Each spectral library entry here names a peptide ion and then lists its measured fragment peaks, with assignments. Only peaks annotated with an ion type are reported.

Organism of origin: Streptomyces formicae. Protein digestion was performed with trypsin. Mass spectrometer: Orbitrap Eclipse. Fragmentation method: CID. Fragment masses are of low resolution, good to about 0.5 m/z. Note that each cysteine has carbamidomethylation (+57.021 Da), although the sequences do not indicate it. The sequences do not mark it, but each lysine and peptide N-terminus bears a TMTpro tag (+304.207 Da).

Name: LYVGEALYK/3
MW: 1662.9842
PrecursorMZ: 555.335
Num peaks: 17
307.7 3 y2^2
364.2 4 y3^2
433.7 7 b5^2
451.3 46 y1
452.3 5 y1 isotope
469.3 47 b6^2
525.9 100 b7^2
607.3 41 b8^2
614.4 58 y2
615.4 10 y2 isotope
680.4 1 b3
727.5 4 y3
866.4 2 b5
937.6 13 b6
938.6 4 b6 isotope
1050.6 4 b7
1051.6 1 b7 isotope
Est. probability: 99%